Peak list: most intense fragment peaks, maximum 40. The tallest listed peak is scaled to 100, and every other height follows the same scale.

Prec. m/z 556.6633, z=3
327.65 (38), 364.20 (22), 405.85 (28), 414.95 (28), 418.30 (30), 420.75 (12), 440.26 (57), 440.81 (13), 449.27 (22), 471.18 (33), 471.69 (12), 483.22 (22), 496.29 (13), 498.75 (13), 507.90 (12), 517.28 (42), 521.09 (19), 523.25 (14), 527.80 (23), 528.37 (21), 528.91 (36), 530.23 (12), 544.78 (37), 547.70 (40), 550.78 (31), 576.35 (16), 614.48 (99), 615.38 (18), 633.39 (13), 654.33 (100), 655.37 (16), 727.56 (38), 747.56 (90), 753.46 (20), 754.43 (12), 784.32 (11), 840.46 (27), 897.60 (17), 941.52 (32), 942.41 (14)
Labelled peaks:
mz,ion
517.28,y4
654.33,y5
327.65,y5^2
753.46,y6
840.46,y7
420.75,y7^2
941.52,y8
471.18,y8^2
527.80,y9^2
418.30,b1
614.48,b3
727.56,b4
507.90,b7^2
576.35,b8^2
633.39,b9^2
747.56,b11^2
897.60,b6-H2O
449.27,b6-H2O^2
550.78,p-H2O^3
615.38,b3 M+1
655.37,y5 M+1
754.43,y6 M+1
942.41,y8 M+1
Top hit: (+304.21)-LPVITSVHNLDR (confidence 99%)
Modified residues: a TMTpro tag on the N-terminus | Error: -0.6 ppm | Matched intensity: 66% | Bond coverage: 9 of 11 | Protein's organism: Streptomyces formicae | Measured neutral mass: 1666.968 Da | Order not fixed by the main ion series: P2-V3, L10-D11

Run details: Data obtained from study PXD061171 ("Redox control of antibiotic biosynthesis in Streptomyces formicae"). The sample was prepared from Streptomyces formicae. Sample conditions: material: whole-cell biomass; medium: SFM agar; time: 5 days growth. The protease used was trypsin. The peptide ions were fragmented by CID; the mass spectrometer was Orbitrap Eclipse. Fragment tolerance: 0.5 m/z.